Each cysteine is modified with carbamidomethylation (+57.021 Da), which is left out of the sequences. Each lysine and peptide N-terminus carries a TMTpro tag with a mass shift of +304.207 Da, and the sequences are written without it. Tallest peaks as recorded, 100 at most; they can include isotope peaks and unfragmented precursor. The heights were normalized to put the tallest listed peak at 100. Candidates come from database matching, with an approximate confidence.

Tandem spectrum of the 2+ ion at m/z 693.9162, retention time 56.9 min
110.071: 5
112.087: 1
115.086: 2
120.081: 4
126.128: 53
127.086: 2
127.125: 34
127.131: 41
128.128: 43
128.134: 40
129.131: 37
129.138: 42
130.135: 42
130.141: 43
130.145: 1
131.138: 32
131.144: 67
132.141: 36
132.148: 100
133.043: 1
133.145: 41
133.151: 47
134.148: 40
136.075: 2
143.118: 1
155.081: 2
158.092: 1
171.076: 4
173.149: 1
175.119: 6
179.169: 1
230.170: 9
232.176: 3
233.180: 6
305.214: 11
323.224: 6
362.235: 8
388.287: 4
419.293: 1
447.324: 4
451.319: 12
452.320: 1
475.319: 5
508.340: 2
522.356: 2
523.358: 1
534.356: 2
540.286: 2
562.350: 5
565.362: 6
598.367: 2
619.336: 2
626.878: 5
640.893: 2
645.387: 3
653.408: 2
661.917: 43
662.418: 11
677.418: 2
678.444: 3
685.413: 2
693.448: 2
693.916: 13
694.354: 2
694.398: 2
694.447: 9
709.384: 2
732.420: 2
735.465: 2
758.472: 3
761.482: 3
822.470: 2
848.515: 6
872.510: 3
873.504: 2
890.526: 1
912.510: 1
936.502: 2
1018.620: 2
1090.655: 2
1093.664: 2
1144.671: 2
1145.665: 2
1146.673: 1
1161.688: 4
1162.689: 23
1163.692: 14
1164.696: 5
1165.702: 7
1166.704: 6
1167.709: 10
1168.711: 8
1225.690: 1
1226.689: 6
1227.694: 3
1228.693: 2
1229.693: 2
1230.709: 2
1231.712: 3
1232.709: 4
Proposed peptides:
1) GISM(ox)LNK - confident, 99%
Mass error: -1.4 ppm
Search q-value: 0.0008
Protein: Inter-alpha-trypsin inhibitor heavy chain H3 (ITIH3, Q06033)
Location: 369-375
Measured neutral mass: 1385.818 Da
Order taken from the database: none
Matched peaks: 126.128 reporter, 127.125 reporter, 127.131 reporter, 128.128 reporter, 128.134 reporter, 129.131 reporter, 129.138 reporter, 130.135 reporter, 130.141 reporter, 130.145 reporter, 131.138 reporter, 131.144 reporter, 132.141 reporter, 132.148 reporter, 133.145 reporter, 133.151 reporter, 134.148 reporter, 305.214 intact tag, 362.235 b1, 447.324 a2, 451.319 y1, 452.320 y1 iso1, 475.319 b2, 534.356 a3, 562.350 b3, 565.362 y2, 645.387 b4-64, 661.917 parent-64^2, 662.418 parent-64^2 iso1, 678.444 y3, 693.916 parent^2, 709.384 b4, 758.472 b5-64, 761.482 y4-64, 822.470 b5, 848.515 y5-64, 872.510 b6-64, 912.510 y5

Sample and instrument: Taxonomy: Homo sapiens. The protein sample was treated with trypsin for digestion. Mass spectrometer Orbitrap Exploris 480, fragmentation HCD.